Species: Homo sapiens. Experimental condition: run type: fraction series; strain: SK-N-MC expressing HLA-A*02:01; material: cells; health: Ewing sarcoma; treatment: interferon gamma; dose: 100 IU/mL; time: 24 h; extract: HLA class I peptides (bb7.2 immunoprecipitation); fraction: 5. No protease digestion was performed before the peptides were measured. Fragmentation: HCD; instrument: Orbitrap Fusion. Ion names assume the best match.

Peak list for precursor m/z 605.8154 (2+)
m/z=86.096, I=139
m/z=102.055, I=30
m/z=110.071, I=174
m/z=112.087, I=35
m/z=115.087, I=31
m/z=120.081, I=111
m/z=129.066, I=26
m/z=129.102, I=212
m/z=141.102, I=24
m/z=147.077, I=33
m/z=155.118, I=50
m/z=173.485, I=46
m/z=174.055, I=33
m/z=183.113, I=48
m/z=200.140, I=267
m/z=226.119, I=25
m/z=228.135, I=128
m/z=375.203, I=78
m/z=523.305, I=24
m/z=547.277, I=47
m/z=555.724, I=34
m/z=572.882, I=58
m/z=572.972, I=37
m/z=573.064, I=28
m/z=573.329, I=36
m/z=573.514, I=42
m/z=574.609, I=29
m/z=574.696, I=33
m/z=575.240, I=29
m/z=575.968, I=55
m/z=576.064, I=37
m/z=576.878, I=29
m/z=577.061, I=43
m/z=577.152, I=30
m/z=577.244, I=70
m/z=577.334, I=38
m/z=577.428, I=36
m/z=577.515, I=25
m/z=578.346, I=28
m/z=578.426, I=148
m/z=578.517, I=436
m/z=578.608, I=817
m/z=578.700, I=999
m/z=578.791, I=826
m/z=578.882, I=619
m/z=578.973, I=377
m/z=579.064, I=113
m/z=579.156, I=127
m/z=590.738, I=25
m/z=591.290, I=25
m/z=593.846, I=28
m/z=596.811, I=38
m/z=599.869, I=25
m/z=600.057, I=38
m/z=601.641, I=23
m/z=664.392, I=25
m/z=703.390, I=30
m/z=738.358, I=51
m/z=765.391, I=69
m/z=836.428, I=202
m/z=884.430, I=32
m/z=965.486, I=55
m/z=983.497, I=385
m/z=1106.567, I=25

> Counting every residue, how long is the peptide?
Number of residues: 10.

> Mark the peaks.
765.391 (y(6)), 836.428 (y(7)), 983.497 (y(8)), 228.135 (b(2)), 375.203 (b(3)), 703.390 (b(6)), 965.486 (b(8)), 200.140 (a(2)), 596.811 (precursor-H2O++), 86.096 (imm(L/I)), 112.087 (imm(R-NH3)), 120.081 (imm(F))

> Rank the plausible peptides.
NLFATRFDQV
Confidence: high, 99%

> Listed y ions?
y6, y7 and y8.

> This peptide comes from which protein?
GPN-loop GTPase 1 (GPN1, Q9HCN4), residues 96 to 105.

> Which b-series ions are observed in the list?
b2, b3, b6 and b8.

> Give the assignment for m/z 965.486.
The m/z 965.486 peak is b(8), meaning the first 8 residues (NLFATRFD), charge 1+.